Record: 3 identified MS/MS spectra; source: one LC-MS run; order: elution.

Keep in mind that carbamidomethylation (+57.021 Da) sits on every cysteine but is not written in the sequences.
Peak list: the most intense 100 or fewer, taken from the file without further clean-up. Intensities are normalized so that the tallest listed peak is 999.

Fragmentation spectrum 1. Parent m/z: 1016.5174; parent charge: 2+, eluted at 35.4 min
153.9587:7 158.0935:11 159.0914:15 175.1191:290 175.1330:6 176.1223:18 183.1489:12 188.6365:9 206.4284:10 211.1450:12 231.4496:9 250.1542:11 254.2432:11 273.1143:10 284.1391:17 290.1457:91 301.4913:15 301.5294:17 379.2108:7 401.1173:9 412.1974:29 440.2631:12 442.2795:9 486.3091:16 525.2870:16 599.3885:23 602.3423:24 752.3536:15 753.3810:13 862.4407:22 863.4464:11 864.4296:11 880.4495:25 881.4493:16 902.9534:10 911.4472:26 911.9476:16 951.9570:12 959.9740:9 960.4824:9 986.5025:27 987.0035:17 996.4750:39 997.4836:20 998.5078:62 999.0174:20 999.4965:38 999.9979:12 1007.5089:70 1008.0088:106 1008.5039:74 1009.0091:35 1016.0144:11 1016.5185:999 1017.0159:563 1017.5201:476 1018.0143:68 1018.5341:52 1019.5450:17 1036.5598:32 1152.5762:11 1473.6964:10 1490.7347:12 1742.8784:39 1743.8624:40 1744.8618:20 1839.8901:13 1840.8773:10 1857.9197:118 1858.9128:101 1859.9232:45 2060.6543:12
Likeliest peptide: IPWQVEQDRKGYIEDR - very high, 99%
Peak annotations: 158.0935: y1-NH3 | 159.0914: imm W | 175.1191: y1 | 176.1223: y1 isotope | 183.1489: a2 | 211.1450: b2 | 273.1143: y2-NH3 | 284.1391: internal PW | 290.1457: y2 | 379.2108: b3-H2O | 412.1974: internal PWQ | 525.2870: b4 | 752.3536: y6 | 753.3810: b6 | 862.4407: y7-H2O | 863.4464: y7-H2O isotope | 864.4296: b7-NH3 | 880.4495: y7 | 881.4493: y7 isotope | 911.4472: y14++ | 911.9476: y14++ isotope | 959.9740: y15++ | 960.4824: y15++ isotope | 996.4750: b8 | 997.4836: b8 isotope | 1007.5089: p-H2O++ | 1008.0088: p-NH3++ | 1008.5039: p-NH3++ isotope | 1009.0091: p-NH3++ 2nd isotope | 1016.5185: p++ | 1017.0159: p++ isotope | 1017.5201: p++ 2nd isotope | 1018.0143: p++ 3rd isotope | 1036.5598: y8 | 1152.5762: b9 | 1490.7347: y12-NH3 | 1742.8784: b14 | 1839.8901: b15-H2O | 1857.9197: b15 | 1858.9128: b15 isotope | 1859.9232: b15 2nd isotope

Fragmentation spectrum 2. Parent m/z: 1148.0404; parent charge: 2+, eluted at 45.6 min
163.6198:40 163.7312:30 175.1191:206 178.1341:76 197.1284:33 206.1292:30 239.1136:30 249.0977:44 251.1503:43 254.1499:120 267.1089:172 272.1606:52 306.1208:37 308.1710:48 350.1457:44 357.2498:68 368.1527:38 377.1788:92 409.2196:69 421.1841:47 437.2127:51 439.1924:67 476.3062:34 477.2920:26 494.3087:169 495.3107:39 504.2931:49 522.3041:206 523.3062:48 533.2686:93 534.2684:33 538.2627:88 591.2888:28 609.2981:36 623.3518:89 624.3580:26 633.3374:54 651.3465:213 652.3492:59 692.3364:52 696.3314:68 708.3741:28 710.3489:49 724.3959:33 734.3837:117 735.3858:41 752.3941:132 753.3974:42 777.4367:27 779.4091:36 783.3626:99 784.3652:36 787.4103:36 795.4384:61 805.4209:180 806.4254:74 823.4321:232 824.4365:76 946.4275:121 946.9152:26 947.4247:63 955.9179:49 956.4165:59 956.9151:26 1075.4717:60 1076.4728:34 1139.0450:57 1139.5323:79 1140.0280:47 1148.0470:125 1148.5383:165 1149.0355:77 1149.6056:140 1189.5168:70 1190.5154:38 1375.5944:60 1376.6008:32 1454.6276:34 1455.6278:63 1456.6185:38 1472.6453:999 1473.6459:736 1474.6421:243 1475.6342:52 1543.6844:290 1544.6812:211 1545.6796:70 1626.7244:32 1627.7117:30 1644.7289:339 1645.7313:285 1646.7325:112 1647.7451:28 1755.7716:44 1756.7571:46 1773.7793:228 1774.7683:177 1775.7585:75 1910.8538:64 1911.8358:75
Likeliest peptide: LTGLHETAPWNEYSYGVSDR - very high, 99%
Peak annotations: 175.1191: y1 | 197.1284: b2-H2O | 239.1136: internal HE-CO | 249.0977: internal HE-H2O | 251.1503: internal LH | 254.1499: b3-H2O | 267.1089: internal HE | 272.1606: b3 | 308.1710: internal GLH | 377.1788: y3 | 409.2196: internal TGLH | 437.2127: internal GLHE | 439.1924: internal HETA | 494.3087: a5 | 495.3107: a5 isotope | 504.2931: b5-H2O | 522.3041: b5 | 523.3062: b5 isotope | 533.2686: y5 | 534.2684: y5 isotope | 623.3518: a6 | 624.3580: a6 isotope | 633.3374: b6-H2O | 651.3465: b6 | 652.3492: b6 isotope | 696.3314: y6 | 724.3959: a7 | 734.3837: b7-H2O | 735.3858: b7-H2O isotope | 752.3941: b7 | 753.3974: b7 isotope | 783.3626: y7 | 784.3652: y7 isotope | 795.4384: a8 | 805.4209: b8-H2O | 806.4254: b8-H2O isotope | 823.4321: b8 | 824.4365: b8 isotope | 946.4275: y8 | 946.9152: y16-H2O++ | 947.4247: y8 isotope | 955.9179: y16++ | 956.4165: y16++ isotope | 956.9151: y16++ 2nd isotope | 1075.4717: y9 | 1076.4728: y9 isotope | 1139.5323: p-NH3++ | 1140.0280: p-NH3++ isotope | 1189.5168: y10 | 1190.5154: y10 isotope | 1375.5944: y11 | 1376.6008: y11 isotope | 1454.6276: y12-H2O | 1455.6278: y12-NH3 | 1456.6185: y12-NH3 isotope | 1472.6453: y12 | 1473.6459: y12 isotope | 1474.6421: y12 2nd isotope | 1475.6342: y12 3rd isotope | 1543.6844: y13 | 1544.6812: y13 isotope | 1545.6796: y13 2nd isotope | 1626.7244: y14-H2O | 1644.7289: y14 | 1645.7313: y14 isotope | 1646.7325: y14 2nd isotope | 1647.7451: y14 3rd isotope | 1755.7716: y15-H2O | 1773.7793: y15 | 1774.7683: y15 isotope | 1775.7585: y15 2nd isotope

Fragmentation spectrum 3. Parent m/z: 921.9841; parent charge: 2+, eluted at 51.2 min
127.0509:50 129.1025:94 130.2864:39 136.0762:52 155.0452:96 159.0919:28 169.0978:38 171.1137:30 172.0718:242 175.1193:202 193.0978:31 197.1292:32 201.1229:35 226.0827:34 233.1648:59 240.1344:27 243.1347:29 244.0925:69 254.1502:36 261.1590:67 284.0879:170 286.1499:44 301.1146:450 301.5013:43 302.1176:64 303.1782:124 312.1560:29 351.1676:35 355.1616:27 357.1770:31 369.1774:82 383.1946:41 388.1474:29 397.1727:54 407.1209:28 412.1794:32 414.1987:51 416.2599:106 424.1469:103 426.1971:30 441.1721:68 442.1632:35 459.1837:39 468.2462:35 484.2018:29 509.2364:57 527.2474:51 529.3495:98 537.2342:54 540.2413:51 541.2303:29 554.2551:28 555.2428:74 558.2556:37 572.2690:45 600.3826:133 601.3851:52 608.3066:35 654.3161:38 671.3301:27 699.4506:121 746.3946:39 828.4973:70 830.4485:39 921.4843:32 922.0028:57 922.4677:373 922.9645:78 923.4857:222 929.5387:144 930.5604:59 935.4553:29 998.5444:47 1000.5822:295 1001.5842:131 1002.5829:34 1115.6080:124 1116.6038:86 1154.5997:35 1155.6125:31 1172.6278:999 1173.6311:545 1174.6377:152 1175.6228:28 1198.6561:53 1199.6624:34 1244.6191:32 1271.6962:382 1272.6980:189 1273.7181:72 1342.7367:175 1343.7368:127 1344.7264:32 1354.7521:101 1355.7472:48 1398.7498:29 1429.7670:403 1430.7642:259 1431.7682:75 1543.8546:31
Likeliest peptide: GNEISAVGDATEVALIQR - very high, 99%
Peak annotations: 155.0452: b2-NH3 | 171.1137: internal AV | 172.0718: b2 | 175.1193: y1 | 201.1229: internal IS | 226.0827: internal NE-H2O | 243.1347: internal EI | 244.0925: internal NE | 284.0879: b3-NH3 | 286.1499: y2-NH3 | 301.1146: b3 | 302.1176: b3 isotope | 303.1782: y2 | 357.1770: internal NEI | 397.1727: b4-NH3 | 414.1987: b4 | 416.2599: y3 | 484.2018: b5-NH3 | 529.3495: y4 | 554.2551: b6-H2O | 555.2428: b6-NH3 | 572.2690: b6 | 600.3826: y5 | 601.3851: y5 isotope | 654.3161: b7-NH3 | 671.3301: b7 | 699.4506: y6 | 828.4973: y7 | 929.5387: y8 | 1000.5822: y9 | 1001.5842: y9 isotope | 1002.5829: y9 2nd isotope | 1115.6080: y10 | 1116.6038: y10 isotope | 1172.6278: y11 | 1173.6311: y11 isotope | 1174.6377: y11 2nd isotope | 1271.6962: y12 | 1272.6980: y12 isotope | 1342.7367: y13 | 1343.7368: y13 isotope | 1429.7670: y14 | 1430.7642: y14 isotope | 1431.7682: y14 2nd isotope

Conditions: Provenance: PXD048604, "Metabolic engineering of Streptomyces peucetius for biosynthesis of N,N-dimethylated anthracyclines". Sample source (organism): Streptomyces peucetius subsp. caesius. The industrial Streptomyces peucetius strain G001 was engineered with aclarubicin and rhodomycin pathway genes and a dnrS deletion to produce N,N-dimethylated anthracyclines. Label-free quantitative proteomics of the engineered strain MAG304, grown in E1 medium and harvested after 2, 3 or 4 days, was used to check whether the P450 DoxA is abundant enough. Cleaved with trypsin. For these measurements the instrument was Q Exactive HF and fragmentation was done by HCD.